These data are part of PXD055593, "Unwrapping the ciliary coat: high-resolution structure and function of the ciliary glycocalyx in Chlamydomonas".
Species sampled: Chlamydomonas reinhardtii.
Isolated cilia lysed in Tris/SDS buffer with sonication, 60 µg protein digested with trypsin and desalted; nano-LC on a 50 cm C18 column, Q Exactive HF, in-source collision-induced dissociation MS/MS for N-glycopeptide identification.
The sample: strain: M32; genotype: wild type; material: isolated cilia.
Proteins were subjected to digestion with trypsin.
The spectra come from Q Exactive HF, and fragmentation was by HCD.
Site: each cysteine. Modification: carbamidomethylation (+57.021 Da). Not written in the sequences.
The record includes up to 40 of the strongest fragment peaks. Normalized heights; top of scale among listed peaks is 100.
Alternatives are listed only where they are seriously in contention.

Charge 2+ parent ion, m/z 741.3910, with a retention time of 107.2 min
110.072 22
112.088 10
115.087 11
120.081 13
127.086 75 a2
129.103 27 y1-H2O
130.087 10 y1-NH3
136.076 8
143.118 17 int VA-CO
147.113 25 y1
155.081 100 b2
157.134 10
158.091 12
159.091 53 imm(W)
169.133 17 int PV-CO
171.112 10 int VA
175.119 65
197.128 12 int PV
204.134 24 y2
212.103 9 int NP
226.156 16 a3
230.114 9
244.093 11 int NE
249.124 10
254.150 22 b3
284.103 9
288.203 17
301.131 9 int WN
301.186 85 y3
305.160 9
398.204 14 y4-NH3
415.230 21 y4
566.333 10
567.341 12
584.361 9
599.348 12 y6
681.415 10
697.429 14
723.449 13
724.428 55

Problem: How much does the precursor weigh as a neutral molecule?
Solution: A neutral mass of 1480.767 Da follows from (m/z − 1.00728) × 2.

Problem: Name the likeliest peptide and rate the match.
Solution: GPVWNETVALNPGK
Conf.: 99%
Next best: none found

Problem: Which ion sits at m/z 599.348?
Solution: m/z 599.348 is due to y6, that is, the last 6 residues (ALNPGK), charge 1+.

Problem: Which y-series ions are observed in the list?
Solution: y1, y2, y3, y4 and y6.